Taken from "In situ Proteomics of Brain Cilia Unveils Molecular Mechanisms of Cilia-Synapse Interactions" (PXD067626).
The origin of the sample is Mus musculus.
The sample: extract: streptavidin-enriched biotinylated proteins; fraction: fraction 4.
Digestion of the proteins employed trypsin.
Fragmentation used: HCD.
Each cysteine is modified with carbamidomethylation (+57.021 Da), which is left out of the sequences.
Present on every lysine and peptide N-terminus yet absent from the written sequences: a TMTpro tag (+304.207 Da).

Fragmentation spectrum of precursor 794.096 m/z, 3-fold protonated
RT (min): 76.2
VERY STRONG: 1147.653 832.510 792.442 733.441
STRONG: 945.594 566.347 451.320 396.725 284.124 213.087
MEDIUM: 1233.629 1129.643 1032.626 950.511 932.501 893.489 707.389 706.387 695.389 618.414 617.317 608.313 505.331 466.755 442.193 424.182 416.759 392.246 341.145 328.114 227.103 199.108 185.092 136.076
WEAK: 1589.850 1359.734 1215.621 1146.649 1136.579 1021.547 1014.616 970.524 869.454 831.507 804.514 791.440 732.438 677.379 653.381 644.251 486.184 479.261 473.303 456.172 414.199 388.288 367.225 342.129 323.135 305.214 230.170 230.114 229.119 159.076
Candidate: SLLDVISDPDAGTPEDK, 99%
Modified residues: only the fixed ones | Formula: C91[13C]14H172N20[15N]4O37 | Monoisotopic mass: 2379.2666 Da | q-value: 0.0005 | From protein: Sec1 family domain-containing protein 1 (Scfd1, Q8BRF7) | Order not shown by the fragments: none
Labelled peaks: 792.442 y4, 733.441 b4, 832.510 b5, 1147.653 b8, 945.594 b6, 213.087 int(DP), 451.320 y1, 566.347 y2, 396.725 y4 2+, 284.124 int(PDA), 695.389 y3, 950.511 y6, 618.414 b3, 505.331 b2, 1032.626 b7, 1233.629 y9, 442.193 int(PDAGT), 199.108 int(TP), 932.501 y6-H2O, 341.145 int(PDAG), 392.246 b1, 608.313 y9-H2O 2+, 227.103 int(PE), 1129.643 b8-H2O, 328.114 int(DPD), 466.755 y6-H2O 2+, 893.489 y5, 617.317 y9 2+, 185.092 int(DP-CO), 305.214 intact tag, 1215.621 y9-H2O, 1014.616 b7-H2O, 1021.547 y7, 230.114 int(AGT), 1359.734 b10, 677.379 y3-H2O, 804.514 a5, 159.076 int(GT), 342.129 int(PED), 229.119 int(LD), 1136.579 y8